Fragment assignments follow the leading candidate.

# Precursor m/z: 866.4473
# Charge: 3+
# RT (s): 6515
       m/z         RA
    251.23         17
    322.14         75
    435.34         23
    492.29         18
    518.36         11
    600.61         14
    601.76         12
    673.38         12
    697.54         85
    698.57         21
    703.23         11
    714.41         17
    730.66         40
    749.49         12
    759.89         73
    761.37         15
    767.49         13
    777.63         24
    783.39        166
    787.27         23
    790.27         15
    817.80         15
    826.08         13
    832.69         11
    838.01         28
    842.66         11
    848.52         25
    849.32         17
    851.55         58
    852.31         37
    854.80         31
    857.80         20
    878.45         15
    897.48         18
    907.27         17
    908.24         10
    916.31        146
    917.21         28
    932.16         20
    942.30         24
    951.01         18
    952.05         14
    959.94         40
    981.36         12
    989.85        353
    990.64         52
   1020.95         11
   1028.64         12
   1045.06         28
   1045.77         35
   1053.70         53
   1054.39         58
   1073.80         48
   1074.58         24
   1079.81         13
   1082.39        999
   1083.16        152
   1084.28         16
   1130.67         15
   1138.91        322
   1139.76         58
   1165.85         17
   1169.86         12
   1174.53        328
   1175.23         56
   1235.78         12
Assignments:
y7 697.54
y13^2 730.66
y14^2 +L 787.27
y15^2 +E 851.55
y16^2 +E 916.31
y17^2 +F 989.85
y18^2 +Q 1053.70
y19^2 +G 1082.39
y20^2 +L 1138.91
y21^2 +A 1174.53
y21^3 783.39
b3 +SYA 322.14
b4 +L 435.34
y7 13C 698.57
Candidate: SYALGQFEELNENNKYPGLGLIK
Estimated probability: 70%
Runners-up: SYAIGQFEELNENNKYPGLGLIK - 30%

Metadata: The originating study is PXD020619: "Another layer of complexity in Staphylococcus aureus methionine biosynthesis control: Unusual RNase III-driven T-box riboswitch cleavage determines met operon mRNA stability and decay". Source organism: Staphylococcus aureus subsp. aureus str. Newman. Recorded for this sample: strain: Newman; material: cells; medium: chemically defined medium without methionine; treatment: methionine addition after methionine deprivation; dose: 10 mM methionine; time: 240 min after methionine addition; method: Orbitrap Elite, label-free. Proteins were subjected to digestion with trypsin. For these spectra the fragmentation method was CID. Fragment m/z values are accurate only to about 0.5.